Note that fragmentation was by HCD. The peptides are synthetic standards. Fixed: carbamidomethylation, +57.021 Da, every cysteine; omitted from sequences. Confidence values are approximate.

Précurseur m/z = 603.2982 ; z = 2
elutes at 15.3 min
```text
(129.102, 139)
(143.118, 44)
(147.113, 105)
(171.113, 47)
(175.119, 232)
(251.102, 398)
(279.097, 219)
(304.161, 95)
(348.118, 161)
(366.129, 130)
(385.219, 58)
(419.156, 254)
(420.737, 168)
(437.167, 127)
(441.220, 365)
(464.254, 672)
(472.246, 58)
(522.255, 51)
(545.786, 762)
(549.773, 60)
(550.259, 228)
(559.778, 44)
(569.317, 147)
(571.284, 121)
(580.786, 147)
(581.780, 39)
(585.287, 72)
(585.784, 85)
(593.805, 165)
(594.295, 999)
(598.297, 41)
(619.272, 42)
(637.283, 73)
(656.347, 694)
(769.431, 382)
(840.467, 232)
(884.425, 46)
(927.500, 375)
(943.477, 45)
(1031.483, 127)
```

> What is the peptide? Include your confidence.
DYSALSKHER
Probability correct: 99%
Competing matches: none in contention

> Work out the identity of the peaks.
ion	m/z
precursor-H2O 2+	594.295
y9 2+	545.786
y5	656.347
y8 2+	464.254
a2	251.102
y6	769.431
y8	927.500
y3	441.220
b4-H2O	419.156
y1	175.119
y7	840.467
b2	279.097
y7 2+	420.737
b3-H2O	348.118
y4	569.317
b3	366.129
b9	1031.483
b4	437.167
y2	304.161
b6	637.283
y6 2+	385.219
b8-H2O	884.425
b6-H2O	619.272

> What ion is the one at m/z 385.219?
The annotation at m/z 385.219 is y6 2+, which stands for the last 6 residues (LSKHER), charge 2+.

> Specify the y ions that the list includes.
y1, y2, y3, y4, y5, y6, y7, y8 and y9.

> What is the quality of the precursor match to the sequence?
Theory gives m/z 603.2991; the error is then -1.5 ppm.